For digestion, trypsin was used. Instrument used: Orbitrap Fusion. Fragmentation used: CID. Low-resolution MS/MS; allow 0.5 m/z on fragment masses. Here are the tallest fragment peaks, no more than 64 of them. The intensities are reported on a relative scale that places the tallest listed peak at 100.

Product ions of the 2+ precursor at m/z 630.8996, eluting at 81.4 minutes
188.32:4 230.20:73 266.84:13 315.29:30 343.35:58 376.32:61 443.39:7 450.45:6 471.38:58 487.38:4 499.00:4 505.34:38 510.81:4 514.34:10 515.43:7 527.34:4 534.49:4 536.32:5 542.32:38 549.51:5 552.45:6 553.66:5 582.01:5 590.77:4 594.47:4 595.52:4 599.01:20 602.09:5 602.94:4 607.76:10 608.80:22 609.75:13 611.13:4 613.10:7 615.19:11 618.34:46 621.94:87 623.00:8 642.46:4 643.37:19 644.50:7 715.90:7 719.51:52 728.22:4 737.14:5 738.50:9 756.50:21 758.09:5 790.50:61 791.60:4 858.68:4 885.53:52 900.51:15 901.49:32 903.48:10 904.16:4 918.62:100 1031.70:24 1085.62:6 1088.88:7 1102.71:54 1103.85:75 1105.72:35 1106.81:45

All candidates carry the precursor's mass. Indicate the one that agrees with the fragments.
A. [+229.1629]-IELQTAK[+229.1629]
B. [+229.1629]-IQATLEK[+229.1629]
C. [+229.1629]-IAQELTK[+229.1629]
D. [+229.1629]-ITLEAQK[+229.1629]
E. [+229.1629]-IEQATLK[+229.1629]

Answer: B

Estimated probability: 0.99
Ions assigned: 315.29: a1 | 343.35: b1 | 376.32: y1 | 443.39: a2 | 471.38: b2 | 487.38: y2-H2O | 505.34: y2 | 514.34: a3 | 542.32: b3 | 618.34: y3 | 621.94: precursor-H2O 2+ | 643.37: b4 | 644.50: b4 13C | 719.51: y4 | 738.50: b5-H2O | 756.50: b5 | 790.50: y5 | 791.60: y5 13C | 885.53: b6 | 900.51: y6-H2O | 918.62: y6